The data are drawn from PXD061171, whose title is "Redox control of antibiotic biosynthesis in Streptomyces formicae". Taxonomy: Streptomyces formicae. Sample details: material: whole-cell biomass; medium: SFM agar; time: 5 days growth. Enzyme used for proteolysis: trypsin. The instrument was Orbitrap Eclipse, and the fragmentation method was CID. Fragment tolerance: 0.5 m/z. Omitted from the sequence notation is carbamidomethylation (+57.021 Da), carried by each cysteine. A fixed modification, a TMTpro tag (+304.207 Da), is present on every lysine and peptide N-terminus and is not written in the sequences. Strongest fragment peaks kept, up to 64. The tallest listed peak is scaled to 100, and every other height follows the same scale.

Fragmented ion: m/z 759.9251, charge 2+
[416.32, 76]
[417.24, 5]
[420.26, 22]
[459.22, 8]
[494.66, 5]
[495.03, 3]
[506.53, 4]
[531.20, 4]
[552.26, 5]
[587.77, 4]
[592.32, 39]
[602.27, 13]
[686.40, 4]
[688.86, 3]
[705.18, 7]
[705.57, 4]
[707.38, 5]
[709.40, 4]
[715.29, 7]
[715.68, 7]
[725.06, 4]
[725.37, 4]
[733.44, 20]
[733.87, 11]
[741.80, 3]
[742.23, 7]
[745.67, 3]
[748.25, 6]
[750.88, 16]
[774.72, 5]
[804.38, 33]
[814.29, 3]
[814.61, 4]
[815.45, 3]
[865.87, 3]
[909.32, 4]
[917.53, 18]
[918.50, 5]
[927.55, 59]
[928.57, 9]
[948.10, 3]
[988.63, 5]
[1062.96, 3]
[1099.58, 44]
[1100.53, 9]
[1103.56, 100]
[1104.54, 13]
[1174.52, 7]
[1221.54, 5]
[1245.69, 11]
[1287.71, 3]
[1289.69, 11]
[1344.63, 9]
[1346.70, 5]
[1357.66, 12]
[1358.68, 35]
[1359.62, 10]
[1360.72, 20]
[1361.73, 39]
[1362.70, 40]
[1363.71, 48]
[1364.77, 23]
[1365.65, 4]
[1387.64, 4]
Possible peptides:
1. DGDLVIADAAVR (almost certain, 99%)
PTMs: only the fixed ones; Theoretical neutral mass: 1517.8374 Da; Precursor error: -1.2 ppm; Intensity explained: 56%; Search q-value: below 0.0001; Protein match: Uridine phosphorylase (KY5_1474, A0A291Q4F9); Organism: Streptomyces formicae; Precursor neutral mass: 1517.836 Da; Order taken from the database: G2-D3
Annotation:
- 1103.56: b8
- 416.32: y4
- 927.55: y9
- 1099.58: y11
- 592.32: b3
- 804.38: b5
- 420.26: b1
- 917.53: b6
- 750.88: prec-H2O++
- 602.27: y6
- 1104.54: b8 iso1
- 1245.69: b10
- 1100.53: y11 iso1
- 1344.63: b11
- 928.57: y9 iso1
- 459.22: b2-H2O
- 1174.52: b9
- 988.63: b7
- 918.50: b6 iso1
- 417.24: y4 iso1
- 531.20: y5
- 814.61: y8